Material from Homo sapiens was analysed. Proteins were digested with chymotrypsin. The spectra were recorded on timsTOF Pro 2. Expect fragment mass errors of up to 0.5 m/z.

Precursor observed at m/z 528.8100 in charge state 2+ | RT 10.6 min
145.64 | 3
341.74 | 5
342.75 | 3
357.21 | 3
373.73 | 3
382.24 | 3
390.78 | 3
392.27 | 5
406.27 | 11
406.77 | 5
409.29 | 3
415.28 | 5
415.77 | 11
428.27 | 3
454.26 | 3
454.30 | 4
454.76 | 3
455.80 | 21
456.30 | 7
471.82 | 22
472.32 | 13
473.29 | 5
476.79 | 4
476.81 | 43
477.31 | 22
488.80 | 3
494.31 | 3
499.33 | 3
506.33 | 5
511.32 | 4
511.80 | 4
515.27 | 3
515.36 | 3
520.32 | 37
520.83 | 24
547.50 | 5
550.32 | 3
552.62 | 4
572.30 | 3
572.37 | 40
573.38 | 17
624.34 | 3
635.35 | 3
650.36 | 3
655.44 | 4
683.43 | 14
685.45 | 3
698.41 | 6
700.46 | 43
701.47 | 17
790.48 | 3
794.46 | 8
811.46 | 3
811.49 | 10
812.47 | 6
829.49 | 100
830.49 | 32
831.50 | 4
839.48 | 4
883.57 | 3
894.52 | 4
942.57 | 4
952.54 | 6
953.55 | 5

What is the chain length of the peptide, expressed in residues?
Number of residues: 9.

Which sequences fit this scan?
NIEKGRLVQ
Assignment confidence: near certain
Competing matches: -

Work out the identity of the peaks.
m/z 829.49: y7
m/z 700.46: y6
m/z 572.37: y5
m/z 830.49: y7 iso1
m/z 471.82: y8^2+
m/z 455.80: b8^2+
m/z 701.47: y6 iso1
m/z 573.38: y5 iso1
m/z 683.43: y6-17
m/z 406.27: b7^2+ or y7-18^2+
m/z 811.49: b7
m/z 794.46: b7-17
m/z 698.41: b6
m/z 415.28: y7^2+
m/z 942.57: y8
m/z 357.21: b3
m/z 515.36: y4

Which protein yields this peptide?
V-type proton ATPase subunit E 1 (ATP6V1E1, P36543), residues 39 to 47; number of other genes with the same peptide: 1.

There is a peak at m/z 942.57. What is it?
m/z 942.57 is y8: the last 8 residues (IEKGRLVQ), charge 1+.

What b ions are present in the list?
b3, b6, b7 and b8.

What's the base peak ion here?
The ion y7 gives the peak at m/z 829.49; it corresponds to the last 7 residues (EKGRLVQ), charge 1+.